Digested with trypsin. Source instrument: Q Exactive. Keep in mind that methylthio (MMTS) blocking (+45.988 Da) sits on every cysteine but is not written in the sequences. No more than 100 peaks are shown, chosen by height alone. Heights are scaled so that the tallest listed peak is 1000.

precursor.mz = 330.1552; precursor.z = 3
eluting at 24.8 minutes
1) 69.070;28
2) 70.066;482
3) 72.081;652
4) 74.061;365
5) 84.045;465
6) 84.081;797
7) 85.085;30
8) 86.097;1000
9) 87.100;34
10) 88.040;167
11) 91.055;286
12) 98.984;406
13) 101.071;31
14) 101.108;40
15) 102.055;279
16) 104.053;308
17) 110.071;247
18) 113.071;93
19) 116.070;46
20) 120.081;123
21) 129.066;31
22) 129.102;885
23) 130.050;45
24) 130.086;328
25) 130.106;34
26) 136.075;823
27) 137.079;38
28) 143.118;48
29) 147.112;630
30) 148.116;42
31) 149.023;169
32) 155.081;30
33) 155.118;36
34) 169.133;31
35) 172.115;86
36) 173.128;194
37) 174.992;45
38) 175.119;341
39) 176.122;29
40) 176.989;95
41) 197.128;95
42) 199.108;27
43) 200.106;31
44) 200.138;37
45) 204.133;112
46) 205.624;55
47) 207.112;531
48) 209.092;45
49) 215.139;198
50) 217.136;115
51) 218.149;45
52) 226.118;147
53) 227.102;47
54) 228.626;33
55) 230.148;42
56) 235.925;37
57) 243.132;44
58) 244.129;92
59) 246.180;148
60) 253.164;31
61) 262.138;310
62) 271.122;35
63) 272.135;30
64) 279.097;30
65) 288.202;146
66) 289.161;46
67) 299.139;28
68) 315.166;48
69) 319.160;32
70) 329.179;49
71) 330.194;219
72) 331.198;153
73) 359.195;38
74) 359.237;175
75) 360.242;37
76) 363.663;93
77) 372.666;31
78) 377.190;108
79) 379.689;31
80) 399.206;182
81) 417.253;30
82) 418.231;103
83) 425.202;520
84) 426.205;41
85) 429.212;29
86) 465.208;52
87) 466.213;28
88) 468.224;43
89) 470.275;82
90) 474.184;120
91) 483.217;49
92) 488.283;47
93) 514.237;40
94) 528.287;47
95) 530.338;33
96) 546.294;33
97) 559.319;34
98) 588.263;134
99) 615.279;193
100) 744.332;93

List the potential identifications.
1. MLETDHSR [99%]

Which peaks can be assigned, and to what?
74.061 [immonium T], 84.045 [immonium E-H2O], 86.097 [immonium L/I], 87.100 [immonium L/I isotope], 88.040 [immonium D], 102.055 [immonium E], 104.053 [immonium M], 110.071 [immonium H], 175.119 [y1], 176.122 [y1 isotope], 200.106 [y3++], 217.136 [a2], 299.139 [y5-H2O++], 363.663 [y6-H2O++], 372.666 [y6++], 399.206 [y3], 429.212 [y7++], 514.237 [y4], 615.279 [y5], 744.332 [y6]

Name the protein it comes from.
Siderophore iron transporter ENB1 (ENB1, Q08299), residues 1 to 8.

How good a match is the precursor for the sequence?
Calculated m/z 330.1554 implies an error of -0.6 ppm.

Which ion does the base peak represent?
That peak, m/z 86.097, is immonium L/I: the immonium ion of leucine or isoleucine.